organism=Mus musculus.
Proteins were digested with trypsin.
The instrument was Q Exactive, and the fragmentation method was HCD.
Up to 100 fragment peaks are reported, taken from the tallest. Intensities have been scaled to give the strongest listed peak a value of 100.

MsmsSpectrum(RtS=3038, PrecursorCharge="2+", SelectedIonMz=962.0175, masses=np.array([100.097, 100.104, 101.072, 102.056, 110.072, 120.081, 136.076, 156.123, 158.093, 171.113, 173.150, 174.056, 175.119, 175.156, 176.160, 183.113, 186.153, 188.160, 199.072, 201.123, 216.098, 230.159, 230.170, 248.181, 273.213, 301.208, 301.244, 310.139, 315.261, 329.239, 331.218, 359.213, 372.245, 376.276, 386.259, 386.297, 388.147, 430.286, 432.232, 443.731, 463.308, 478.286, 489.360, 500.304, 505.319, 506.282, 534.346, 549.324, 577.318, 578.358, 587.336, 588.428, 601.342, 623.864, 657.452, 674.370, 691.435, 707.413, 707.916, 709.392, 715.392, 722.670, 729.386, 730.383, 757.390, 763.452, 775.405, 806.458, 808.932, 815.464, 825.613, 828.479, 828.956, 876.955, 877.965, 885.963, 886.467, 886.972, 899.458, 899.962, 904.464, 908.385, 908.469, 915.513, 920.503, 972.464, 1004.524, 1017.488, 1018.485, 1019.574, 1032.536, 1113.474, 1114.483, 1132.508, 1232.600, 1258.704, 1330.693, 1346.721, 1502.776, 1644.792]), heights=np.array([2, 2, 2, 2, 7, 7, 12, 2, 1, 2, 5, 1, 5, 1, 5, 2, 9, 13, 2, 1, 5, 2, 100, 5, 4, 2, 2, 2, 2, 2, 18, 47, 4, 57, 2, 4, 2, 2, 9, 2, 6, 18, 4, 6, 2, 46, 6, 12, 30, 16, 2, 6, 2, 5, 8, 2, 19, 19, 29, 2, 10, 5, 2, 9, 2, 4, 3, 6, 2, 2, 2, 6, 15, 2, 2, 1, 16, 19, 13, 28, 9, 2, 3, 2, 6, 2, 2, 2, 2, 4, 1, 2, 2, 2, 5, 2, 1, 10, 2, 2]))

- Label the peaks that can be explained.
  376.276 y1 +K(+229.16), 578.358 y2 +W(+15.99), 691.435 y3 +I, 806.458 y4 +D, 920.503 y5 +N, 1019.574 y6 +V, 1346.721 y9 +PTE, 359.213 b1 +(+229.16)-E, 506.282 b2 +F, 577.318 b3 +A, 674.370 b4 +P, 904.464 b6 +TE, 1232.600 b9 +VND, 331.218 a1, 478.286 a2, 549.324 a3, 102.056 imm E, 120.081 imm F, 230.170 tag ion

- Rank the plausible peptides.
  (+229.16)-EFAPTEVNDIW(+15.99)K(+229.16)
P(correct): 90%
Other possibilities: none found

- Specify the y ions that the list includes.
  y1, y2, y3, y4, y5, y6 and y9.

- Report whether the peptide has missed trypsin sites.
  The peptide contains none.